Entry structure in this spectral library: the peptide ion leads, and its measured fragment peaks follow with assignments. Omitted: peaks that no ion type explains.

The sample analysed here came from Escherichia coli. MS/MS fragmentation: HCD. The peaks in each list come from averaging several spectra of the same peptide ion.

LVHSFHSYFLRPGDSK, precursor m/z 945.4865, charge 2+
```
pk 185.166 107 [a2]
pk 207.089 63 [internal-HS-H2O]
pk 225.100 272 [internal-HS]
pk 234.146 128 [y2]
pk 332.210 136 [b3-H2O]
pk 350.221 727 [b3]
pk 419.243 158 [b4-H2O]
pk 437.254 297 [b4]
pk 485.241 89 [y5-H2O]
pk 503.250 346 [y5]
pk 556.328 89 [a5]
pk 566.313 276 [b5-H2O]
pk 584.323 153 [b5]
pk 659.352 182 [y6]
pk 693.387 120 [a6]
pk 694.380 80 [a6 isotope]
pk 721.382 194 [b6]
pk 770.887 157 [y13²⁺]
pk 772.432 125 [y7]
pk 808.422 109 [b7]
pk 828.924 455 [b14²⁺]
pk 830.412 322 [y14-H2O²⁺]
pk 839.416 999 [y14²⁺]
pk 872.439 100 [b15²⁺]
pk 888.950 141 [y15²⁺]
pk 919.503 212 [y8]
pk 936.986 493 [precursor-NH3²⁺]
pk 1082.569 243 [y9]
pk 1118.552 84 [b9]
pk 1169.603 596 [y10]
pk 1231.639 83 [b10]
pk 1306.664 726 [y11]
pk 1387.737 164 [b11]
pk 1453.733 398 [y12]
pk 1540.766 552 [y13]
pk 1677.826 85 [y14]
```
ID confidence: firm